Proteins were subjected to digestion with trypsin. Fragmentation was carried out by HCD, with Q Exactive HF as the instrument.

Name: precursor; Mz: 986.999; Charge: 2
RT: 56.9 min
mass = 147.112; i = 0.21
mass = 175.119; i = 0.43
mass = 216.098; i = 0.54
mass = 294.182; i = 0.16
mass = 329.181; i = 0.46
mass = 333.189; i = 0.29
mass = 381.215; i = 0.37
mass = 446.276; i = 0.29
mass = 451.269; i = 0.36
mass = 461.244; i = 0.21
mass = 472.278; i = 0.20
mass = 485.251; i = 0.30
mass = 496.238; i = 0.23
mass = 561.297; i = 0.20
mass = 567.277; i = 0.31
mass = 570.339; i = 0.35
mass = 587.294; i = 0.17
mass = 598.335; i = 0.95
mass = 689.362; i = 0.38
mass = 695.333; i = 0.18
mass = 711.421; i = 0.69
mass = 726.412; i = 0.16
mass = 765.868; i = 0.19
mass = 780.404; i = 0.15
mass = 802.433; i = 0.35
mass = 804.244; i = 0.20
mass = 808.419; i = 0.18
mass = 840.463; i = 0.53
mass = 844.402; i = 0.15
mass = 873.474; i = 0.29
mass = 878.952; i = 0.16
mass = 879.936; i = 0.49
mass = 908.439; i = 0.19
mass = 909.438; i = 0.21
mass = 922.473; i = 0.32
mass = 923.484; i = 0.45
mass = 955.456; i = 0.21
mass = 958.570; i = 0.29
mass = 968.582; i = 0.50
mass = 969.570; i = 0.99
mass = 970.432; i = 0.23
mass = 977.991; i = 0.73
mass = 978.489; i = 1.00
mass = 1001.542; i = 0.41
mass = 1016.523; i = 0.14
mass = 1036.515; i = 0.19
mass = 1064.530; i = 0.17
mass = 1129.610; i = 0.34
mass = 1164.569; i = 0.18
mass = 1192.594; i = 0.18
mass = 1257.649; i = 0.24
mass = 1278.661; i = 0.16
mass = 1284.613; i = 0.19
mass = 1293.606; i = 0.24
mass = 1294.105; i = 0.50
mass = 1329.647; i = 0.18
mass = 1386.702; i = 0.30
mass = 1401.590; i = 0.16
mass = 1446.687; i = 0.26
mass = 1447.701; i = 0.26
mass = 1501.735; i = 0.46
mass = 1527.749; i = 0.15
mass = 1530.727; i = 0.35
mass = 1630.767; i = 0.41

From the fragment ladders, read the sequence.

With m/z 986.999 and charge 2+, the precursor has a neutral mass of 1971.983 Da.

y ions in order from the C-terminus, measured from water plus a proton (19.018):
y1 175.119: +156.101 = R
y3 333.189: +158.070 = tentatively A + S, or G + T, order unknown
y4 446.276: +113.087 = L/I
y5 561.297: +115.021 = D
y6 689.362: +128.065 = Q
y7 802.433: +113.071 = L/I
y8 873.474: +71.041 = A
y9 1001.542: +128.068 = Q
y10 1129.610: +128.068 = Q
y11 1257.649: +128.039 = Q
y12 1386.702: +129.053 = E
y13 1501.735: +115.033 = D
y14 1630.767: +129.032 = E
Taking the last y ion from MH+ leaves 342.22 = a gap that this step does not resolve

Beginning at a proton (1.007), read the b ions from the N-terminus:
b? 472.278: +471.271 = a gap that this step does not resolve
b? 587.294: +115.016 = D
b? 844.402: +257.108 = tentatively A + W, or E + Q, order unknown

Result: [gap 342.22]EDEQQQALQDL[gap 158.070]R, incomplete where a mass is shown. L is written for L/I.

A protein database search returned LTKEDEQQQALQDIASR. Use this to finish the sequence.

LTK accounts for the 342.22 gap (calc. 342.227).
AS accounts for the 158.070 gap (calc. 158.069).
Calculated mass 1971.986 Da; observed 1971.983 Da.

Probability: 0.99
Peak annotations: 175.119 [y(1)]; 333.189 [y(3)]; 446.276 [y(4)]; 472.278 [b(4)]; 561.297 [y(5)]; 587.294 [b(5)]; 689.362 [y(6)]; 802.433 [y(7)]; 844.402 [b(7)]; 873.474 [y(8)]; 879.936 [y(15)²⁺]; 977.991 [precursor-H2O²⁺]; 978.489 [precursor-NH3²⁺]; 1001.542 [y(9)]; 1129.610 [y(10)]; 1257.649 [y(11)]; 1386.702 [y(12)]; 1501.735 [y(13)]; 1527.749 [b(13)]; 1630.767 [y(14)]